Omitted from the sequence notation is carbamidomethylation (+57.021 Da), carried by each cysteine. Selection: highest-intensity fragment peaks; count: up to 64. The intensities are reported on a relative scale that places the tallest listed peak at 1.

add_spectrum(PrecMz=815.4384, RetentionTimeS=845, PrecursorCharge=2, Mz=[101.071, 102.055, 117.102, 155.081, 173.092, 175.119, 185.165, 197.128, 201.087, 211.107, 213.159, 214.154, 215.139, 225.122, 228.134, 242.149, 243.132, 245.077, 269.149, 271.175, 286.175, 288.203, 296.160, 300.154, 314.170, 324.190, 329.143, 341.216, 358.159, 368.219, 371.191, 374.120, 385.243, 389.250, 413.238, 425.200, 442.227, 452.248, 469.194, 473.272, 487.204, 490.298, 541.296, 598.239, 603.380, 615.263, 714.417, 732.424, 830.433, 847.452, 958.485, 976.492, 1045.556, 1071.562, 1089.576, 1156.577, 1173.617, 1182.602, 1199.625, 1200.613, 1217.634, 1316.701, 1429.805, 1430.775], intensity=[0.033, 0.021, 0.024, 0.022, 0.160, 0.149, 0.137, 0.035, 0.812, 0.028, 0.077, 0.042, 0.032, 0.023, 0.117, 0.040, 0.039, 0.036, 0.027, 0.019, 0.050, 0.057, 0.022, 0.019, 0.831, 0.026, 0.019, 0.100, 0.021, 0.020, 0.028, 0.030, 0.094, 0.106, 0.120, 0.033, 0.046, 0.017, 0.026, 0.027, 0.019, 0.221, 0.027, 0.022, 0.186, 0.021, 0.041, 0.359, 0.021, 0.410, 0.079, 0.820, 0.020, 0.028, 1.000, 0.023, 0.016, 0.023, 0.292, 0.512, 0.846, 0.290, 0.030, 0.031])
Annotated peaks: {"175.119": "y1", "288.203": "y2", "389.250": "y3", "490.298": "y4", "603.380": "y5", "732.424": "y6", "847.452": "y7", "976.492": "y8", "1089.576": "y9", "1217.634": "y10", "1316.701": "y11", "201.087": "b2", "314.170": "b3", "413.238": "b4", "541.296": "b5", "271.175": "y2-NH3", "473.272": "y4-NH3", "714.417": "y6-H2O", "958.485": "y8-H2O", "1071.562": "y9-H2O", "1199.625": "y10-H2O", "1200.613": "y10-NH3", "296.160": "b3-H2O", "173.092": "a2", "286.175": "a3", "385.243": "a4", "185.165": "int(LV-CO)", "197.128": "int(IT-H2O)", "213.159": "int(LV)", "214.154": "int(QL-CO)", "215.139": "int(IT)", "225.122": "int(EL-H2O)", "228.134": "int(VQ)", "242.149": "int(QL)", "243.132": "int(EL)", "245.077": "int(ED)", "341.216": "int(LVQ)", "358.159": "int(LED)", "371.191": "int(QLE)", "374.120": "int(EDE)", "487.204": "int(LEDE)", "101.071": "imm. Q", "102.055": "imm. E"}
Interpretation: AELVQLEDEITTLR
How sure: near certain, 99%
Other candidates: none
Elemental formula: C70H120N18O26; Monoisotopic mass: 1628.8621 Da; Precursor mass error: +0.1 ppm; Explained intensity: 94%; Cleavages seen: 12 of 13; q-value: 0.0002; Order taken from the database: A1-E2

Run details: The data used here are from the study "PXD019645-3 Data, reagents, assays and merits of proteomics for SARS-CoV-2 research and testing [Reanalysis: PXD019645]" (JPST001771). Recorded for this sample: material: cells. enzyme=trypsin. Acquisition instrument: Orbitrap Fusion Lumos.